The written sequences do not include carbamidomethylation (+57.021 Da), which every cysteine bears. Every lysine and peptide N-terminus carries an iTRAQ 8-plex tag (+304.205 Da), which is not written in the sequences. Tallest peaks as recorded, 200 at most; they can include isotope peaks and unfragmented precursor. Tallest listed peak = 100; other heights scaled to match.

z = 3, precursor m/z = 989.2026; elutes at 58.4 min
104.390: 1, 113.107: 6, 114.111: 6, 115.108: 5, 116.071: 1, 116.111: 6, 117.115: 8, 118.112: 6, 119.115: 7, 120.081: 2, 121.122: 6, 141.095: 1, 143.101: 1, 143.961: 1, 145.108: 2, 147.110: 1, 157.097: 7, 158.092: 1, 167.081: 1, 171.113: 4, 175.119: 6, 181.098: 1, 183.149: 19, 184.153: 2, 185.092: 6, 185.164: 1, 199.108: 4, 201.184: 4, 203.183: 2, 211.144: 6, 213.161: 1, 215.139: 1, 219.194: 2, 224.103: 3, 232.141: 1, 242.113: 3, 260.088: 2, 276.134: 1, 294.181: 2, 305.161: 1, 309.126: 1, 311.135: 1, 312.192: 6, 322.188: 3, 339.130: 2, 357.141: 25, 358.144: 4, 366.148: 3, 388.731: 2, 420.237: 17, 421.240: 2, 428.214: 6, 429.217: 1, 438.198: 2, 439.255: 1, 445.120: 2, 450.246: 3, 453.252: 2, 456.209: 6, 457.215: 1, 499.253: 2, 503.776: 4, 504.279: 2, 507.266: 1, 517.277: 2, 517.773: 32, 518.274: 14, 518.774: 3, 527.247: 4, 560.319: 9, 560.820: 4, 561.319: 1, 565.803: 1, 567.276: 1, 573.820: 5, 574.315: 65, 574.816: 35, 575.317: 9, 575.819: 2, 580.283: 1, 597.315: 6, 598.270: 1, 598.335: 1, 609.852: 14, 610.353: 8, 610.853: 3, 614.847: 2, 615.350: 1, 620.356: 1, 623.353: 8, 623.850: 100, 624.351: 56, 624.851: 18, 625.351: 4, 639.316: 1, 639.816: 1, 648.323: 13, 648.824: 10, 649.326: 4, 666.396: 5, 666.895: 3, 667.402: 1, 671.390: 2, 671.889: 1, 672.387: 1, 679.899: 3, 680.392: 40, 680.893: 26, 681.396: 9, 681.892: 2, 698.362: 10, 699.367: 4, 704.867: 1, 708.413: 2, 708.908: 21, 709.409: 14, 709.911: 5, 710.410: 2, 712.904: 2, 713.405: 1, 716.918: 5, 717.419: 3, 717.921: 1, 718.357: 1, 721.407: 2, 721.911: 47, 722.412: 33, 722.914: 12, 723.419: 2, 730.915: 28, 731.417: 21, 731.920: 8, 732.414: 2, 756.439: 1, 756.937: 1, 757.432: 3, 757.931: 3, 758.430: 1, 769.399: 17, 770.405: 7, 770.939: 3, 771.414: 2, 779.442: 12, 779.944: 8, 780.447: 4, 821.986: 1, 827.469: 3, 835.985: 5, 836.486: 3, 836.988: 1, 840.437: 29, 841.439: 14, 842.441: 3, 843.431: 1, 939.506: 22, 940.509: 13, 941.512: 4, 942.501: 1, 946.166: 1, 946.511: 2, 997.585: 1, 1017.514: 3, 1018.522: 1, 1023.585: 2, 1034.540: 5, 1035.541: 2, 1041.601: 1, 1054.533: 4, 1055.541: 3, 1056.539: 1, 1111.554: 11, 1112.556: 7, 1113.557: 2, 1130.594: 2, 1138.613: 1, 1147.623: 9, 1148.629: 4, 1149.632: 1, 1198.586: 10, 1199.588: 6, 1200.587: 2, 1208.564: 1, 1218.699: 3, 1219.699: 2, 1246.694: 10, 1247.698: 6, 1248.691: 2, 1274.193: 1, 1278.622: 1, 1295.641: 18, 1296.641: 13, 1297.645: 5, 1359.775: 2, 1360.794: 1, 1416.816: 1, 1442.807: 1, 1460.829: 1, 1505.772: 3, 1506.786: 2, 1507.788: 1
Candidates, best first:
1) DSLREELVITPLPSGDVAATFQFR: 99%
Modified residues: only the fixed ones | Precursor error: -0.1 ppm | Bond coverage: 23 of 23 | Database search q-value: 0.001 | Order not shown by the fragments: none
Labelled peaks: y1 +R at 175.119, y2 +F at 322.188, y3 +Q at 450.246, y4 +F at 597.315, y5 +T at 698.362, y6 +A at 769.399, y7 +A at 840.437, y8 +V at 939.506, y9 +D at 1054.533, y10 +G at 1111.554, y11 +S at 1198.586, y12 +P at 1295.641, y12(2+) at 648.323, y13(2+) +L at 704.867, y14 +P at 1505.772, b1 +D at 420.237, b2 +S at 507.266, b3 +L at 620.356, b4(2+) +R at 388.731, b5(2+) +E at 453.252, b6 +E at 1034.540, b6(2+) at 517.773, b7 +L at 1147.623, b7(2+) at 574.315, b8 +V at 1246.694, b8(2+) at 623.850, b9 +I at 1359.775, b9(2+) at 680.392, b10 +T at 1460.829, b10(2+) at 730.915, b11(2+) +P at 779.442, b12(2+) +L at 835.985, y1-NH3 at 158.092, y2-NH3 at 305.161, y4-NH3 at 580.283, y12-NH3 at 1278.622, y12-H2O(2+) at 639.316, b6-NH3 at 1017.514, b7-NH3 at 1130.594, b7-NH3(2+) at 565.803, b8-H2O(2+) at 614.847, b9-H2O(2+) at 671.390, b10-H2O at 1442.807, b10-H2O(2+) at 721.911, b12-NH3(2+) at 827.469, a8 at 1218.699, PS-CO internal at 157.097, PS-H2O internal at 167.081, VA internal at 171.113, TP-H2O internal at 181.098, PL-CO internal at 183.149, PS internal at 185.092, LV-CO internal at 185.164, TP internal at 199.108, PL internal at 211.144, LV internal at 213.161, IT internal at 215.139, PSG-H2O internal at 224.103, PSG internal at 242.113, SGD internal at 260.088, FQ internal at 276.134, ITP-H2O internal at 294.181, ITP internal at 312.192, PSGD internal at 357.141, PSGDV internal at 456.209, PSGDVA internal at 527.247, PLPSGD internal at 567.276, reporter ion at 113.107, reporter ion at 114.111, reporter ion at 115.108, reporter ion at 116.111, reporter ion at 117.115, reporter ion at 118.112, reporter ion at 119.115, reporter ion at 121.122, PL-CO internal M+1 at 184.153, PSGD internal M+1 at 358.144, b1 M+1 at 421.240, PSGDV internal M+1 at 457.215, b6(2+) M+1 at 518.274, b6(2+) M+2 at 518.774, b7(2+) M+1 at 574.816, b7(2+) M+2 at 575.317, b7(2+) M+3 at 575.819, b8-H2O(2+) M+1 at 615.350, b8(2+) M+1 at 624.351, b8(2+) M+2 at 624.851, b8(2+) M+3 at 625.351, y12-H2O(2+) M+1 at 639.816, y12(2+) M+1 at 648.824, y12(2+) M+2 at 649.326, b9-H2O(2+) M+1 at 671.889, b9-H2O(2+) M+2 at 672.387, b9(2+) M+1 at 680.893, b9(2+) M+2 at 681.396, b9(2+) M+3 at 681.892, y5 M+1 at 699.367, b10-H2O(2+) M+1 at 722.412, b10-H2O(2+) M+2 at 722.914, b10-H2O(2+) M+3 at 723.419, b10(2+) M+1 at 731.417, b10(2+) M+2 at 731.920, b10(2+) M+3 at 732.414, y6 M+1 at 770.405, y6 M+2 at 771.414, b11(2+) M+1 at 779.944, b11(2+) M+2 at 780.447, b12(2+) M+1 at 836.486, b12(2+) M+2 at 836.988, y7 M+1 at 841.439, y7 M+2 at 842.441, y7 M+3 at 843.431, y8 M+1 at 940.509, y8 M+2 at 941.512, y8 M+3 at 942.501, b6-NH3 M+1 at 1018.522, b6 M+1 at 1035.541, y9 M+1 at 1055.541, y9 M+2 at 1056.539, y10 M+1 at 1112.556, y10 M+2 at 1113.557, b7 M+1 at 1148.629, b7 M+2 at 1149.632, y11 M+1 at 1199.588, y11 M+2 at 1200.587, a8 M+1 at 1219.699, b8 M+1 at 1247.698, b8 M+2 at 1248.691, y12 M+1 at 1296.641, y12 M+2 at 1297.645, b9 M+1 at 1360.794, y14 M+1 at 1506.786, y14 M+2 at 1507.788

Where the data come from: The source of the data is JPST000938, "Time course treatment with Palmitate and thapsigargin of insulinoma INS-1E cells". Organism of origin: Rattus rattus. Sample conditions: material: INS-1E insulinoma cells; strain: INS-1E. Proteins were digested with trypsin. Note that the data were acquired on LTQ Orbitrap Velos with HCD fragmentation.